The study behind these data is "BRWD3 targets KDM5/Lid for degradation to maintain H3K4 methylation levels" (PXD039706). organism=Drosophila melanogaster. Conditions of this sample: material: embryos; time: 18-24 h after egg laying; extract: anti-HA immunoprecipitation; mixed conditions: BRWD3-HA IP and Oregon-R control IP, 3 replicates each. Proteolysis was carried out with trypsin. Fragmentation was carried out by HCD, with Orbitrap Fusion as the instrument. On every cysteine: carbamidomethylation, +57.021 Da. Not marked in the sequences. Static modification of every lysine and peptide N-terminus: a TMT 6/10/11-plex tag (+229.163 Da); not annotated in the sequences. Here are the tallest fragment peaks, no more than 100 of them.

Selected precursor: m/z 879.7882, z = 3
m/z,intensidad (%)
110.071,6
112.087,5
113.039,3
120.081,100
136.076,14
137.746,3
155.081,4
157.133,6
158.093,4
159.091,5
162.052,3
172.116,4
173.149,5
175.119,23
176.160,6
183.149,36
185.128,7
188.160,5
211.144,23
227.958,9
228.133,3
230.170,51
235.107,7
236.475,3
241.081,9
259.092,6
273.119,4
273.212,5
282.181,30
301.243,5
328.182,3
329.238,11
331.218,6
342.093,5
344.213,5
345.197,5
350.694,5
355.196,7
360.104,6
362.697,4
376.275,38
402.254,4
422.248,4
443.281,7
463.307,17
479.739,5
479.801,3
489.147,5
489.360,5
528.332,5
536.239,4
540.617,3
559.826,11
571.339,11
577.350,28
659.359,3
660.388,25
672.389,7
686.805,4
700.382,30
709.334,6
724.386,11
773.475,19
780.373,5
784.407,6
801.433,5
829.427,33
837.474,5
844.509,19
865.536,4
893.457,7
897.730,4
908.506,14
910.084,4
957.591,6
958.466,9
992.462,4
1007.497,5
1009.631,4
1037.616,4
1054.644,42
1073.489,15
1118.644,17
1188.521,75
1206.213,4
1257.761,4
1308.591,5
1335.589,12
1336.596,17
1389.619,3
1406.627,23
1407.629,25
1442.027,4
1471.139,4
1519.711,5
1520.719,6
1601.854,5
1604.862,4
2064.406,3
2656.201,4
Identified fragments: 376.275: y1 +K, 463.307: y2 +S, 577.350: y3 +N, 724.386: y4 +M(+15.99), 362.697: y4^2, 837.474: y5 +L, 908.506: y6 +A, 1118.644: y8 +PI, 559.826: y8^2, 329.238: b1 +V, 443.281: b2 +N, 571.339: b3 +Q, 700.382: b4 +E, 829.427: b5 +E, 958.466: b6 +E, 1073.489: b7 +D, 1188.521: b8 +D, 1335.589: b9 +F, 1406.627: b10 +A, 1519.711: b11 +I, 660.388: y4-CH4SO, 773.475: y5-CH4SO, 844.509: y6-CH4SO, 957.591: y7-CH4SO, 1054.644: y8-CH4SO, 301.243: a1, 672.389: a4, 801.433: a5, 157.133: internal AI-CO, 183.149: internal IP-CO, 185.128: internal AI, 211.144: internal IP, 241.081: internal EE-H2O, 259.092: internal EE, 282.181: internal AIP, 342.093: internal EDD-H2O, 360.104: internal EDD, 489.147: internal EEDD, 120.081: imm. F, 230.170: intact tag, 1336.596: b9 iso1, 1407.629: b10 iso1, 1520.719: b11 iso1
Candidate: VNQEEEDDFAIPIALM(+15.99)NSK (near certain)
Mods: oxidation on M16
Molecular formula: C109[13C]8H187N25[15N]2O39S
Theoretical neutral mass: 2636.3409 Da
Error: +0.7 ppm
Share of listed intensity explained: 75%
Bond coverage: 17 of 18
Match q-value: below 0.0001
Neutral mass: 2636.343 Da